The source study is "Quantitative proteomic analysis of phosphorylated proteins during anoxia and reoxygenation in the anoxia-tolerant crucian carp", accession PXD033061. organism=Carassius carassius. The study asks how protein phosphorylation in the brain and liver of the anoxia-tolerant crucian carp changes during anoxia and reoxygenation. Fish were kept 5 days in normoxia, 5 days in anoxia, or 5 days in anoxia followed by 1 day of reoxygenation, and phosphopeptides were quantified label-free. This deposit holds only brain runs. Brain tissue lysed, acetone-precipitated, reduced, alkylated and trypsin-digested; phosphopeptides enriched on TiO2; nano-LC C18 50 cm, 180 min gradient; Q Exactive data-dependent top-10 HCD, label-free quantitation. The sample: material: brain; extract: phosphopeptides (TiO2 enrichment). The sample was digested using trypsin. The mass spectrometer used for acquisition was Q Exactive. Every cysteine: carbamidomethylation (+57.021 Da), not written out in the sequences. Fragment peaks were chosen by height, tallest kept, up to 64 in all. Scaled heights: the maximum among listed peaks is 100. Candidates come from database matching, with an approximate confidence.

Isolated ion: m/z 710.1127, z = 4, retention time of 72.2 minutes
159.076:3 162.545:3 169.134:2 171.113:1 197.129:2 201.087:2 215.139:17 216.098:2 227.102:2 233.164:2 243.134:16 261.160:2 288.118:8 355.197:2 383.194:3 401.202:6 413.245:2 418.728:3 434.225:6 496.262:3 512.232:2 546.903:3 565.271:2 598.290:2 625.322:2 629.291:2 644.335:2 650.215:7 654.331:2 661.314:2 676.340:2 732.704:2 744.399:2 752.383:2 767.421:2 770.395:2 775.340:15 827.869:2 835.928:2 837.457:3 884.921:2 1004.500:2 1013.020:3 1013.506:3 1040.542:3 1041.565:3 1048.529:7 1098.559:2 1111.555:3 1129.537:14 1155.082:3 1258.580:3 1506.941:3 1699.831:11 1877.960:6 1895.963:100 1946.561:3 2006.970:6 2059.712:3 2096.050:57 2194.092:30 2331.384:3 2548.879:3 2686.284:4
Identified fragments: 1895.963 y17, 2096.050 y19, 215.139 a2, 243.134 b2, 775.340 y7, 1129.537 y10, 1699.831 y15, 288.118 int ESA, 1048.529 y19++, 2006.970 y18-H2O, 434.225 y4, 401.202 b4, 1877.960 y17-H2O, 1258.580 y11, 383.194 b4-H2O, 159.076 int SA, 197.129 int PV, 1004.500 y18-NH3++, 512.232 b5-H2O, 355.197 int PEK, 565.271 y10++, 625.322 b6-H2O, 169.134 int PV-CO, 201.087 int AE, 227.102 int EP, 171.113 int VA
Top candidate: LESAEIVAEPVAEKIEPEKPEN[Deamidated]GTEK, 85% or another sequence or form, 15%
Formula: C123H201N29O47
Mass error: -0.4 ppm
Bonds covered: 9 of 25
From protein: Microtubule-associated protein 1B-like isoform X1 (LOC113066880, A0A6P6ME03)
Residues: 726-751
Stretches of unproven order: L1-E2, S3-A4, E5-V7, A8-E9, P10-V11, A12-I15, P17-K19, P20-N22, G23-K26